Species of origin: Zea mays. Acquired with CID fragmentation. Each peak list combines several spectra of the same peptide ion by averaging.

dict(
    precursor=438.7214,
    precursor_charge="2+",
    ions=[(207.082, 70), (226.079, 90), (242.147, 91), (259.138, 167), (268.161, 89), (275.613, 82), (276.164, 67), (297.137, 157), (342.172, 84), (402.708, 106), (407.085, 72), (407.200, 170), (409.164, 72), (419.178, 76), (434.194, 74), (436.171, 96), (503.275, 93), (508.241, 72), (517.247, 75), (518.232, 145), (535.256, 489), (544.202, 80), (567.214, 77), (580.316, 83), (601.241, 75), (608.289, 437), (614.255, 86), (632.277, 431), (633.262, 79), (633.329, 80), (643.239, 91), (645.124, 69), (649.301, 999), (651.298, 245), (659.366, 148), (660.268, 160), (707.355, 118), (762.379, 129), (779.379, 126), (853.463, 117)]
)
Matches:
1. GGLNQMTR	99%
Mods: none
Elemental formula: C34H61N13O12S
Calculated monoisotopic mass: 875.4283 Da
Explained intensity: 45%
Bond coverage: 5 of 7
Order taken from the database: T7-R8
Assigned peaks:
| m/z | ion |
|---|---|
| 276.16 | y2 |
| 407.20 | y3 |
| 535.26 | y4 |
| 649.30 | y5 |
| 762.38 | y6 |
| 342.17 | b4 |
| 259.14 | y2-NH3 |
| 517.25 | y4-H2O |
| 518.23 | y4-NH3 |
| 632.28 | y5-NH3 |